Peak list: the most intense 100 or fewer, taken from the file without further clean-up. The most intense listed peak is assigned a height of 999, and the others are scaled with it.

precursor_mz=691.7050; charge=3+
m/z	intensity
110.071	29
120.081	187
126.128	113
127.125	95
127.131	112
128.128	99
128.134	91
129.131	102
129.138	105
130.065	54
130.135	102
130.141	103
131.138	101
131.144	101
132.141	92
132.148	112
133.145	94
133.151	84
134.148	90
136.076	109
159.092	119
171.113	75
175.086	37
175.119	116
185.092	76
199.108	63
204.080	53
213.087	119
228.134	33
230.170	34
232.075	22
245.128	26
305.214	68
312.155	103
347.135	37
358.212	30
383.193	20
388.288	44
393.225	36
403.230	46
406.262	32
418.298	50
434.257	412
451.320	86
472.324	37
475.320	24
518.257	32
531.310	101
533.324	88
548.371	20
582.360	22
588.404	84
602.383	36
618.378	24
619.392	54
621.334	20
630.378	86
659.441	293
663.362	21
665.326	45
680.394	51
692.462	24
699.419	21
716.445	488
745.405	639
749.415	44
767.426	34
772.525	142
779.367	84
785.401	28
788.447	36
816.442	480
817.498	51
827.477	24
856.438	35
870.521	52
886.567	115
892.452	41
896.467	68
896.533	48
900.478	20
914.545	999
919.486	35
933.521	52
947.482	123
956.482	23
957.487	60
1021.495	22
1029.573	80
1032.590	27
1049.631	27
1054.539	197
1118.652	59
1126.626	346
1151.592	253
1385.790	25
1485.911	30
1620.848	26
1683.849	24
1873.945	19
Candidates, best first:
#1 (tmtpro)-EPVDAMPDPTPFLLAR, secure, 99%
Calculated mass: 2072.0937 Da; Explained intensity: 68%; Bond coverage: 13 of 15; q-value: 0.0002; Protein: Coiled-coil domain containing 92 (Ccdc92, A0ABK0LGU1); Species: Rattus norvegicus
Assigned peaks:
y1: 175.119
y4: 472.324
y5: 619.392
y6: 716.445
y7: 817.498
y8: 914.545
y9: 1029.573
y10: 1126.626
b1: 434.257
b2: 531.310
b3: 630.378
b4: 745.405
b5: 816.442
b6: 947.482
y6-NH3: 699.419
y8-H2O: 896.533
a1: 406.262
a3: 602.383
a5: 788.447
a6: 919.486
internal PT-CO: 171.113
internal PD-CO: 185.092
internal PT: 199.108
internal PD: 213.087
internal PF: 245.128
internal PVD: 312.155
internal PFL: 358.212
internal PVDA: 383.193
imm. F: 120.081
cleaved tag: 305.214
reporter ion: 126.128
reporter ion: 127.125
reporter ion: 127.131
reporter ion: 128.128
reporter ion: 128.134
reporter ion: 129.131
reporter ion: 129.138
reporter ion: 130.135
reporter ion: 130.141
reporter ion: 131.138
reporter ion: 131.144
reporter ion: 132.141
reporter ion: 132.148
reporter ion: 133.145
reporter ion: 133.151
reporter ion: 134.148

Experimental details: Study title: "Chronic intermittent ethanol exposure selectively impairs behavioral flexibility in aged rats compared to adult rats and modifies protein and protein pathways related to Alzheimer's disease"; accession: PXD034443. Source species: Rattus norvegicus. Conditions of this sample: material: hippocampus; time: young adult (8 weeks old at start); tmt mix: ethanol gavage and water gavage rats; fraction: 23. Digestion enzyme: trypsin. The mass spectrometer was Q Exactive HF.